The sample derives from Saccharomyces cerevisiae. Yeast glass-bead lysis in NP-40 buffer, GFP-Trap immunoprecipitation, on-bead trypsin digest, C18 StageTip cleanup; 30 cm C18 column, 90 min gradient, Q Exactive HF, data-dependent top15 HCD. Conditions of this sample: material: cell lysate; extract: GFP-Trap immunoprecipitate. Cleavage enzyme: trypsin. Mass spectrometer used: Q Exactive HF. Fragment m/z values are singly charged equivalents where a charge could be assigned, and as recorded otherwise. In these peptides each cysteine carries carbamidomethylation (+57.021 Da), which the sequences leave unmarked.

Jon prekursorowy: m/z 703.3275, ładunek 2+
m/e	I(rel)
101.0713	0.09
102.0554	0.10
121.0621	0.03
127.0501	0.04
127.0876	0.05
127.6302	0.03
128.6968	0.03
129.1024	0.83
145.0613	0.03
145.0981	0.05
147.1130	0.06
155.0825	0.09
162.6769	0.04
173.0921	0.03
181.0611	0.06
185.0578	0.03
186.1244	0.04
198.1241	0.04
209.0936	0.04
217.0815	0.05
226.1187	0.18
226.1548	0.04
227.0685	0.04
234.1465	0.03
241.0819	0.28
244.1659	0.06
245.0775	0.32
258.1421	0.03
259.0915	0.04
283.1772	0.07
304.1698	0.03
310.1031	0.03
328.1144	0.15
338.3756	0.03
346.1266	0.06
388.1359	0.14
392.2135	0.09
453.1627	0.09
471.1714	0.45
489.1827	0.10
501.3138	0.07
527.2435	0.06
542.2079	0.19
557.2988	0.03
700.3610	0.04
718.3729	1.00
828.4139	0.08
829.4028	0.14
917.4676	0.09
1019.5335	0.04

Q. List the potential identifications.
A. [Acetyl]-TDETAQPTQSASK
Confidence in the match: 99%

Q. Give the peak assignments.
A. 147.1130 -> y1 +K; 234.1465 -> y2 +S; 392.2135 -> y4 +SA; 718.3729 -> y7 +PTQ; 917.4676 -> y9 +AQ; 259.0915 -> b2 +[Acetyl]-TD; 388.1359 -> b3 +E; 489.1827 -> b4 +T; 129.1024 -> y1-H2O; 700.3610 -> y7-H2O; 828.4139 -> y8-H2O; 829.4028 -> y8-NH3; 241.0819 -> b2-H2O; 471.1714 -> b4-H2O; 542.2079 -> b5-H2O; 145.0981 -> TA-CO internal; 155.0825 -> TA-H2O internal; 173.0921 -> TA internal; 198.1241 -> QP-CO internal; 217.0815 -> DE-CO internal; 226.1187 -> QP internal; 227.0685 -> DE-H2O internal; 245.0775 -> DE internal; 328.1144 -> DET-H2O internal; 346.1266 -> DET internal; 101.0713 -> Imm-Q; 102.0554 -> Imm-E

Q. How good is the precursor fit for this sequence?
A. Computed m/z 703.3257, giving +2.5 ppm error.